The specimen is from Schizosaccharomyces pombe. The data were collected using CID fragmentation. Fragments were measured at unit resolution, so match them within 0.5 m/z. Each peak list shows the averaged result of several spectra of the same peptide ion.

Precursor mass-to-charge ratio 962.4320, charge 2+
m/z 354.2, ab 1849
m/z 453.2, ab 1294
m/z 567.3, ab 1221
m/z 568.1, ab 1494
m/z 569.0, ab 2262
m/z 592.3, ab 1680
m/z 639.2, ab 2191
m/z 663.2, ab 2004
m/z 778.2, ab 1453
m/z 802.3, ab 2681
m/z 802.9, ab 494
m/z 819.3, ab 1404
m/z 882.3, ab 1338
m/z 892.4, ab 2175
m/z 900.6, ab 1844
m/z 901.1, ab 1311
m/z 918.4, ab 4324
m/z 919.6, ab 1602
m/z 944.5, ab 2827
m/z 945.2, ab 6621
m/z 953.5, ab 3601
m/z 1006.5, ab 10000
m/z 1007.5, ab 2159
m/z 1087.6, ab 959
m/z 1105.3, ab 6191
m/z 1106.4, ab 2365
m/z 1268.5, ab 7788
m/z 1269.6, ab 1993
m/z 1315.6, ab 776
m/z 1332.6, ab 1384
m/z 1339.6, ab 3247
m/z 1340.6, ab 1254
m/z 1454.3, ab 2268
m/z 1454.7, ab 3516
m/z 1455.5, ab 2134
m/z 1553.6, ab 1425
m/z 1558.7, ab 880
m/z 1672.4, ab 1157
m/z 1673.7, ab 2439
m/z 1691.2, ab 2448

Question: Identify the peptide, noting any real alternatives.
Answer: QEIVDAYVNNDANEDSK - 0.99

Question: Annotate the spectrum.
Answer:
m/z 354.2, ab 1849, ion b3-NH3
m/z 453.2, ab 1294, ion b4-NH3
m/z 567.3, ab 1221, ion b5-H2O
m/z 568.1, ab 1494, ion b5-NH3
m/z 569.0, ab 2262, ion n/a
m/z 592.3, ab 1680, ion y5
m/z 639.2, ab 2191, ion b6-NH3
m/z 663.2, ab 2004, ion y6
m/z 778.2, ab 1453, ion y7
m/z 802.3, ab 2681, ion b7-NH3
m/z 802.9, ab 494, ion n/a
m/z 819.3, ab 1404, ion b7
m/z 882.3, ab 1338, ion n/a
m/z 892.4, ab 2175, ion y8
m/z 900.6, ab 1844, ion b8-H2O
m/z 901.1, ab 1311, ion n/a
m/z 918.4, ab 4324, ion b8
m/z 919.6, ab 1602, ion b8 iso1
m/z 944.5, ab 2827, ion n/a
m/z 945.2, ab 6621, ion n/a
m/z 953.5, ab 3601, ion precursor-H2O²⁺
m/z 1006.5, ab 10000, ion y9
m/z 1007.5, ab 2159, ion y9 iso1
m/z 1087.6, ab 959, ion y10-H2O
m/z 1105.3, ab 6191, ion y10
m/z 1106.4, ab 2365, ion y10 iso1
m/z 1268.5, ab 7788, ion y11
m/z 1269.6, ab 1993, ion y11 iso1
m/z 1315.6, ab 776, ion b12-NH3
m/z 1332.6, ab 1384, ion b12
m/z 1339.6, ab 3247, ion y12
m/z 1340.6, ab 1254, ion y12 iso1
m/z 1454.3, ab 2268, ion n/a
m/z 1454.7, ab 3516, ion y13
m/z 1455.5, ab 2134, ion y13 iso1
m/z 1553.6, ab 1425, ion y14
m/z 1558.7, ab 880, ion b14-NH3
m/z 1672.4, ab 1157, ion n/a
m/z 1673.7, ab 2439, ion b15-NH3
m/z 1691.2, ab 2448, ion n/a